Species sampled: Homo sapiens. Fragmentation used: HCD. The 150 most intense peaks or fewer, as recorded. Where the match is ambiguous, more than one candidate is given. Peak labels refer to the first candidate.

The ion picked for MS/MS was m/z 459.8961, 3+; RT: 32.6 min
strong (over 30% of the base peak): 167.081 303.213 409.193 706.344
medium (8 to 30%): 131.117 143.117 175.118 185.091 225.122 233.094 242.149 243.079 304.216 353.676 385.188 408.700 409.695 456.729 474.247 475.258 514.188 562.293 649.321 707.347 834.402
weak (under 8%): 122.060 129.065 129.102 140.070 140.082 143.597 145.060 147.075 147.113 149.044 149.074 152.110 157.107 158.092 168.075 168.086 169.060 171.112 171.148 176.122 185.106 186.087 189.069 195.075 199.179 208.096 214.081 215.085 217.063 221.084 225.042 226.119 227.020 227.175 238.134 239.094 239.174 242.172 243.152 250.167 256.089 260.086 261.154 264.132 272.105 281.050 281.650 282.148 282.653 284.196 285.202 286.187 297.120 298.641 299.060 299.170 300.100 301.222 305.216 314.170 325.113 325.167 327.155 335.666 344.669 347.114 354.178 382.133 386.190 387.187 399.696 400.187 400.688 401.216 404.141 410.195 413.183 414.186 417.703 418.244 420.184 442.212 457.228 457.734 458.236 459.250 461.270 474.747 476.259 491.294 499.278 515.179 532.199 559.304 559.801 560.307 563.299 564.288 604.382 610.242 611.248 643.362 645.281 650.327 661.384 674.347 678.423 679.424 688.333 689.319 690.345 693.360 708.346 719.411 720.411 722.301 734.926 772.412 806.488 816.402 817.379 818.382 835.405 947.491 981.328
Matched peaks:
| m/z | ion |
|---|---|
| 175.118 | y1+ +R |
| 303.213 | y2+ +K |
| 152.110 | y2++ |
| 418.244 | y3+ +D |
| 475.258 | y4+ +G |
| 238.134 | y4++ |
| 562.293 | y5+ +S |
| 281.650 | y5++ |
| 649.321 | y6+ +S |
| 325.167 | y6++ |
| 706.344 | y7+ +G |
| 353.676 | y7++ |
| 834.402 | y8+ +Q |
| 417.703 | y8++ |
| 947.491 | y9+ +L |
| 474.247 | y9++ |
| 559.304 | y11++ +GL |
| 157.107 | y1-H2O+ |
| 158.092 | y1-NH3+ |
| 285.202 | y2-H2O+ |
| 286.187 | y2-NH3+ |
| 143.597 | y2-NH3++ |
| 401.216 | y3-NH3+ |
| 688.333 | y7-H2O+ |
| 689.319 | y7-NH3+ |
| 344.669 | y7-H2O++ |
| 817.379 | y8-NH3+ |
| 408.700 | y8-H2O++ |
| 409.193 | y8-NH3++ |
| 243.079 | b2-H2O+ |
| 300.100 | b3-H2O+ |
| 413.183 | b4-H2O+ |
| 233.094 | a2+ |
| 143.117 | int. GL-CO |
| 145.060 | int. GS |
| 171.112 | int. GL |
| 186.087 | int. QG |
| 189.069 | int. MG |
| 199.179 | int. LL-CO |
| 227.175 | int. LL |
| 242.149 | int. LQ |
| 260.086 | int. SGD |
| 284.196 | int. GLL |
| 299.170 | int. LQG |
| 176.122 | y1+ iso1 |
| 243.152 | int. LQ iso1 |
| 282.148 | y5++ iso1 |
| 282.653 | y5++ iso2 |
| 304.216 | y2+ iso1 |
| 305.216 | y2+ iso2 |
| 354.178 | y7++ iso1 |
| 409.695 | y8-NH3++ iso1 |
| 410.195 | y8-NH3++ iso2 |
| 414.186 | b4-H2O+ iso1 |
| 474.747 | y9++ iso1 |
| 476.259 | y4+ iso1 |
| 559.801 | y11++ iso1 |
| 560.307 | y11++ iso2 |
| 563.299 | y5+ iso1 |
| 650.327 | y6+ iso1 |
| 707.347 | y7+ iso1 |
| 708.346 | y7+ iso2 |
| 818.382 | y8-NH3+ iso1 |
| 835.405 | y8+ iso1 |
Candidates, best first:
1) EMGLLQGSSGDKR 99%
Formula: C55H96N18O21S
Theoretical neutral mass: 1376.6718 Da
Bond coverage: 10 of 12
Taxon: Homo sapiens
Neutral mass: 1376.666 Da